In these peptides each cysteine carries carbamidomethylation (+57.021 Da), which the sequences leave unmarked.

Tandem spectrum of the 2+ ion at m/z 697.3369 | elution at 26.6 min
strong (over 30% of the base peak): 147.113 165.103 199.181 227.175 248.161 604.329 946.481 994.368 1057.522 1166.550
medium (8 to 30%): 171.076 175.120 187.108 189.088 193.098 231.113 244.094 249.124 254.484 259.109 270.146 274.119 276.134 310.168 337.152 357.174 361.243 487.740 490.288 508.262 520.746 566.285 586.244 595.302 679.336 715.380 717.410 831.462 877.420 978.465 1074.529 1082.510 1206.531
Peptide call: GDFQDNLNEITK
Match confidence: 99%
Other candidates: none
Chemical formula: C59H92N16O23 | Theoretical neutral mass: 1392.6521 Da | Error: +5.1 ppm | Backbone bonds with an ion: 9 of 11 | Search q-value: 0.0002 | Precursor neutral mass: 1392.659 Da | Order not shown by the fragments: G1-F3
Peak assignments: 147.113 [y1], 248.161 [y2], 357.174 [internal LNE], 361.243 [y3], 490.288 [y4], 604.329 [y5], 717.410 [y6], 831.462 [y7], 946.481 [y8], 1057.522 [y9-NH3], 1074.529 [y9]

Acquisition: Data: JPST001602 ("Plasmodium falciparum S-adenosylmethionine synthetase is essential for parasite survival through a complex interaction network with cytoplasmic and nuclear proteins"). Experimental condition: organism: Plasmodium falciparum; strain: NF54; extract: streptavidin pull-down of biotinylated proteins; method: nanoLC-MS/MS Orbitrap Exploris 480 DDA positive mode. Protease: trypsin. The method of fragmentation was HCD.